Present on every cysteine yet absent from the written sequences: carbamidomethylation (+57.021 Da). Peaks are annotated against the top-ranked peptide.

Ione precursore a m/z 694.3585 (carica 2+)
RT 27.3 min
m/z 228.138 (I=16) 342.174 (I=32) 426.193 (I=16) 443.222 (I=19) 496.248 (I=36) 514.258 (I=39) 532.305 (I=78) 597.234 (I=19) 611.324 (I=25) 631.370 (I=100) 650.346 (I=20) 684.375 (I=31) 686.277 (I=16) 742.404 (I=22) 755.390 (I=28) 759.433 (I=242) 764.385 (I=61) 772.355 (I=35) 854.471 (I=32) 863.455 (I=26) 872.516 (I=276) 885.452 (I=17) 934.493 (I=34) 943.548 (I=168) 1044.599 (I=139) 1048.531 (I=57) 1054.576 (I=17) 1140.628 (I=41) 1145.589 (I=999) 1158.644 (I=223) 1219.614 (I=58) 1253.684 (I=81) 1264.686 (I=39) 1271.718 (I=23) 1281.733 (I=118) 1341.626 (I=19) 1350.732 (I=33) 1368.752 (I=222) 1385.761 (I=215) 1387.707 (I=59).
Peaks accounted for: 496.248 internal-PNAVN | 650.346 y5 | 764.385 y6 | 863.455 y7 | 885.452 b8 | 934.493 y8 | 1048.531 y9 | 1145.589 y10 | 1387.707 precursor
Match: LEPNAVNFEINK (prob. 99%)
Modifications: none; Error: -8.6 ppm; Explained intensity: 35%; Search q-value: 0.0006; Organism: Periconia digitata; Measured neutral mass: 1386.702 Da; Order not fixed by the main ion series: L1-E2, E9-K12
Further peaks fit a co-eluting peptide: NLNTAIQVSNALK, 2+, precursor 693.39. Ions: 342.174 b3 | 443.222 b4 | 514.258 b5 | 532.305 y5 | 631.370 y6 | 759.433 y7 | 854.471 b8 | 872.516 y8 | 943.548 y9 | 1044.599 y10 | 1158.644 y11 | 1271.718 y12

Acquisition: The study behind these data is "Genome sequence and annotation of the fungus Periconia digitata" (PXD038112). Sample origin: Periconia digitata. Conditions of this sample: strain: Y3 (CNCM I-4278); material: mycelium. Protease: trypsin. For these measurements the instrument was timsTOF Pro.